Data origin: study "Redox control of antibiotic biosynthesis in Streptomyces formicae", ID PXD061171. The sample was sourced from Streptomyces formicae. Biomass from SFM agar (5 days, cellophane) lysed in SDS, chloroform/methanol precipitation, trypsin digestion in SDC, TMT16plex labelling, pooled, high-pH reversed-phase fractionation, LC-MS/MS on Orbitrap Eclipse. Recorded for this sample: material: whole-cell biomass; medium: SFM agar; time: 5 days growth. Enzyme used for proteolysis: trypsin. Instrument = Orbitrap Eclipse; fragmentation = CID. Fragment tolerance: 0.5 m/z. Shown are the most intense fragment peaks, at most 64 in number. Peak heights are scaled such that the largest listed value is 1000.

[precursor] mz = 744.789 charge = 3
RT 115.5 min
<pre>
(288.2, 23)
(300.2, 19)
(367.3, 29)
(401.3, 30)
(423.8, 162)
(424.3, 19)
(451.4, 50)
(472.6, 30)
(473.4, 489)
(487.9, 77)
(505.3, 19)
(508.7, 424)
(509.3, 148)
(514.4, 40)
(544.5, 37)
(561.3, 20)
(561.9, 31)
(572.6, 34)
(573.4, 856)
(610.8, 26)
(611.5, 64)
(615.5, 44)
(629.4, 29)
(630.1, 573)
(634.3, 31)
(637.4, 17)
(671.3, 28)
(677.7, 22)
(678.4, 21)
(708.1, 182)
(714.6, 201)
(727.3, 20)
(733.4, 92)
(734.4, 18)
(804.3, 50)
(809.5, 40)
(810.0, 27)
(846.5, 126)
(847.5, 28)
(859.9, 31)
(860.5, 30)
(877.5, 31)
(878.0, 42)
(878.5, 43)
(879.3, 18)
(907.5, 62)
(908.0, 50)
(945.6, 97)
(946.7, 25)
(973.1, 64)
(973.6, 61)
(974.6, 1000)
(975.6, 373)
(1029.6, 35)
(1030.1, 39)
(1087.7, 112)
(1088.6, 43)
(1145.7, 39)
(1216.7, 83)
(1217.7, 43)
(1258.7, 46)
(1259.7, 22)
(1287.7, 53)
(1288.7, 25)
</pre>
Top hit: [+304.2071]-TVEVLVAELPYVTLLLR
Conf.: 99%
PTMs: a TMTpro tag on the N-terminus
Formula: C99[13C]7H179N21[15N]2O28
Monoisotopic mass: 2231.3465 Da
Bonds covered: 15 of 16
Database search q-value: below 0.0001
Protein: Transcriptional regulator, TetR family (KY5_4118, A0A291QCA0)
Residues: 93-109
Taxon: Streptomyces formicae
Precursor neutral mass: 2231.345 Da
Peak annotations: 974.6 y8 | 573.4 b8++ | 630.1 b9++ | 473.4 b6++ | 508.7 b7++ | 975.6 y8 13C | 714.6 y6 | 423.8 b5++ | 846.5 b5 | 1087.7 y9 | 945.6 b6 | 733.4 b4 | 1216.7 y10 | 487.9 y8++ | 973.1 b15++ | 1287.7 y11 | 1258.7 b9 | 615.5 y5 | 1088.6 y9 13C | 1217.7 y10 13C | 809.5 b12++ | 514.4 y4 | 1145.7 b8 | 544.5 y9++ | 1029.6 b16++ | 634.3 b3 | 877.5 y7 | 401.3 y3 | 847.5 b5 13C | 1288.7 y11 13C | 946.7 b6 13C | 288.2 y2 | 1259.7 b9 13C | 678.4 b10++ | 505.3 b2 | 734.4 b4 13C